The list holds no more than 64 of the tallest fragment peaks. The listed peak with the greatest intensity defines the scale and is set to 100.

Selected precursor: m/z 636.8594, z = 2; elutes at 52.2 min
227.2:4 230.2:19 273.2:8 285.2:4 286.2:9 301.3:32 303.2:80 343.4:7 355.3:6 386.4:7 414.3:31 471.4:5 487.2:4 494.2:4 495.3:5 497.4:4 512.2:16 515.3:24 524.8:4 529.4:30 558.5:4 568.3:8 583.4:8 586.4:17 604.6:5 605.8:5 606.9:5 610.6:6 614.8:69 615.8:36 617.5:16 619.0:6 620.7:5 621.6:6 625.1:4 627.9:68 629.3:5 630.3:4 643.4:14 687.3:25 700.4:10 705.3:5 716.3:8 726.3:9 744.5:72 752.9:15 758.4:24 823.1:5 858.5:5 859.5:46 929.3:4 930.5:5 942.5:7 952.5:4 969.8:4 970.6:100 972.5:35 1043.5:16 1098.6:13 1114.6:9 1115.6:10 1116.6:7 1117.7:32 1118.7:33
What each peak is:
303.2 → y2+
529.4 → y4+
687.3 → y6+
758.4 → y7+
859.5 → y8+
972.5 → y9+
301.3 → b1+
414.3 → b2+
515.3 → b3+
586.4 → b4+
643.4 → b5+
744.5 → b6+
970.6 → b8+
1098.6 → b9+
285.2 → y2-H2O+
286.2 → y2-NH3+
512.2 → y4-NH3+
497.4 → b3-H2O+
568.3 → b4-H2O+
952.5 → b8-H2O+
273.2 → a1+
386.4 → a2+
558.5 → a4+
627.9 → p-H2O++
Peptide: [+229.1629]-ALTAGTPEQR [very strong, 99%]
PTMs: a TMT 6/10/11-plex tag on the N-terminus
Calculated monoisotopic mass: 1271.7037 Da
Precursor mass error: +0.5 ppm
Cleavages seen: 8 of 9
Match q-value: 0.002
Protein: Stalled ribosome sensor GCN1-like HEAT repeats region domain-containing protein (PAPYR_2126, A0ABQ8UUW6)
Residues: 584-593
Species: Paratrimastix pyriformis

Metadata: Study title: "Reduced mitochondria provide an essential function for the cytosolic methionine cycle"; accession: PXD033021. Sample species: Paratrimastix pyriformis. The sample: material: cells; tmt channels: differential centrifugation subcellular fractions (LOPIT). Proteins were proteolysed with trypsin. Instrument: Orbitrap Fusion, CID. The fragment scans are low resolution (about ±0.5 m/z).